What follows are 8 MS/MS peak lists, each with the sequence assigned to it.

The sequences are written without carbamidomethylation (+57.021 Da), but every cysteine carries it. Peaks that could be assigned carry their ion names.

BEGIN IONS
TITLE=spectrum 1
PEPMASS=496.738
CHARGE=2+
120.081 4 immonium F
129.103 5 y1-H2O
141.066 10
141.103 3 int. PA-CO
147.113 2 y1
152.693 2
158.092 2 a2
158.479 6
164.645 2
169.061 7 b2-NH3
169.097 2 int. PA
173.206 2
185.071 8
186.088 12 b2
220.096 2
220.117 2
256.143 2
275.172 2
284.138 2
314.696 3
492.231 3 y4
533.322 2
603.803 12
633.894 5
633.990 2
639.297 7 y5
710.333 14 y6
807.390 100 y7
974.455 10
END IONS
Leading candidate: ANPAFDTEK
Probability correct: 99%
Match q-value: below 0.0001

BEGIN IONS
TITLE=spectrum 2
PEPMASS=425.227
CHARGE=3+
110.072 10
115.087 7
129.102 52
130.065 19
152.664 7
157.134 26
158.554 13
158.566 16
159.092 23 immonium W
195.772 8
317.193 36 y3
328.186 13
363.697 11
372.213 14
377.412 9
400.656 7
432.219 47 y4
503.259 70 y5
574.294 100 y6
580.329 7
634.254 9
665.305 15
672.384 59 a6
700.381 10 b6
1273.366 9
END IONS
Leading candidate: KAKDWAAADAAR
Probability correct: 90%
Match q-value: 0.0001

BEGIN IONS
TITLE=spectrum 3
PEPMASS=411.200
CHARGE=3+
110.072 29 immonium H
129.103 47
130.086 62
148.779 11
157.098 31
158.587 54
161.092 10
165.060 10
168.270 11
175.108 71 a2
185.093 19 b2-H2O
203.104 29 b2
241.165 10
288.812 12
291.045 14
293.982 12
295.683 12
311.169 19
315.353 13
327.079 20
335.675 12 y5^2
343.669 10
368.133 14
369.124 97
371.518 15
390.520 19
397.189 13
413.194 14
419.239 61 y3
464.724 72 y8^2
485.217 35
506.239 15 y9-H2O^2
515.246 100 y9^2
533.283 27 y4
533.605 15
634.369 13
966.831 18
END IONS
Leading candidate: TTTSNGHNPFR
Probability correct: 99%
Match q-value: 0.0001

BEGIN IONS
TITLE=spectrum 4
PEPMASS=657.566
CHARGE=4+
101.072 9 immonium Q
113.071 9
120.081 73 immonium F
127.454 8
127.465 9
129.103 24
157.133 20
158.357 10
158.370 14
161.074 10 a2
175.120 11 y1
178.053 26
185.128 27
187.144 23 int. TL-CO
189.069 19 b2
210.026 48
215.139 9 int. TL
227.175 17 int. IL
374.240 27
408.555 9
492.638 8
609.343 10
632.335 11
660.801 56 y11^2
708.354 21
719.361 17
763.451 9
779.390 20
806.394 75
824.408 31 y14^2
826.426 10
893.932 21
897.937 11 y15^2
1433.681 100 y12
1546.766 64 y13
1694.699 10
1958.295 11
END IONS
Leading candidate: GMAACQTLFTILDSEQEKDEGKR
Probability correct: 90%
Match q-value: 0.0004

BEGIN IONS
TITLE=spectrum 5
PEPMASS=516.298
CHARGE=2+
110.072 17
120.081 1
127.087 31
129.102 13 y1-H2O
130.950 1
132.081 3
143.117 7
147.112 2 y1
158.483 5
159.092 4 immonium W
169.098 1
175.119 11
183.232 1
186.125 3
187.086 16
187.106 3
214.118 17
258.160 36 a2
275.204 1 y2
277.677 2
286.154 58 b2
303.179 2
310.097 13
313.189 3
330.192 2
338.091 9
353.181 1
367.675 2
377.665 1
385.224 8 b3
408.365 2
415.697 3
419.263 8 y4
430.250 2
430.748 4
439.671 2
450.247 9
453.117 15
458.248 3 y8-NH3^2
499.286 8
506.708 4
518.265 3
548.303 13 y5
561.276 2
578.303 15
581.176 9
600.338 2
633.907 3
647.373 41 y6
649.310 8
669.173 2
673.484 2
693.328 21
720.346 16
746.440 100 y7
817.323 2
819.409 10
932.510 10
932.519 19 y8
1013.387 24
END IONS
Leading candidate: VWVVEGSKK
Probability correct: 99%
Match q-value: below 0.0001

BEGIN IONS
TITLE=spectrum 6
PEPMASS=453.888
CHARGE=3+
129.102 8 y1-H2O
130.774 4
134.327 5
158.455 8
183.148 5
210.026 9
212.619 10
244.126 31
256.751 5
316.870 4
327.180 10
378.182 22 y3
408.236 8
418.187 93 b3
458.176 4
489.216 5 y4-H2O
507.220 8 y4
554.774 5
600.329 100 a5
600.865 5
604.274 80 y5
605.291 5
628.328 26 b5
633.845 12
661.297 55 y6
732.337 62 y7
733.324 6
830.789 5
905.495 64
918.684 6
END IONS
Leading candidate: TRCPIAGPECAK
Probability correct: 99%
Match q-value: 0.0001

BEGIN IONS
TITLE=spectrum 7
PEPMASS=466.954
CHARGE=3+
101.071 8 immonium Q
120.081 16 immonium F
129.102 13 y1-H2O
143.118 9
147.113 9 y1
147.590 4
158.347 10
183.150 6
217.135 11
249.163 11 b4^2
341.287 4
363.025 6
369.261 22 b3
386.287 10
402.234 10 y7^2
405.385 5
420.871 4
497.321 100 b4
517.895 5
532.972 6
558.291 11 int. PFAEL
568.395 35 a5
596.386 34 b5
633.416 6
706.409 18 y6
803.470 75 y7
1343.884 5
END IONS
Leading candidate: RIVQVPFAELVK
Probability correct: 90%
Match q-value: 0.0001

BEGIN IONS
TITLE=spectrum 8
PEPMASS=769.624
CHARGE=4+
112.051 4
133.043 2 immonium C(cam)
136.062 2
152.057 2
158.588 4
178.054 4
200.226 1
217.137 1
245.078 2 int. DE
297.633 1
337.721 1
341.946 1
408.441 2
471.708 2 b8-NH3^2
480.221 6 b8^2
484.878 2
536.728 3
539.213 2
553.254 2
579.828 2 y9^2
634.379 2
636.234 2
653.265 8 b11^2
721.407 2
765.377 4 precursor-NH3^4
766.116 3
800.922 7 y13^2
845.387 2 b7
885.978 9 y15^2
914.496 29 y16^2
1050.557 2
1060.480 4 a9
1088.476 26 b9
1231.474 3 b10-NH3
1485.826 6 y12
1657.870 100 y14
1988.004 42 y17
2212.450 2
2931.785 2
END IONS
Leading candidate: LHVHDENNECGIGDVVEIRECRPLSK
Probability correct: 90%
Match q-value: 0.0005

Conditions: The sample derives from Escherichia coli. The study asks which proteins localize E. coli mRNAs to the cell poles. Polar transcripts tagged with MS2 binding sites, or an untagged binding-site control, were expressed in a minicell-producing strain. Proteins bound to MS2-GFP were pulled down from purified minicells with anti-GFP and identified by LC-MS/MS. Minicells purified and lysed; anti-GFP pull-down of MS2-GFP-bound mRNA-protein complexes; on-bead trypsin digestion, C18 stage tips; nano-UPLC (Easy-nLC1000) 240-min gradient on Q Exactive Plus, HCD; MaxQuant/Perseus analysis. Proteins were digested with trypsin. The data come from Q Exactive Plus. Charge deconvolution was applied to those fragments whose charge was readable.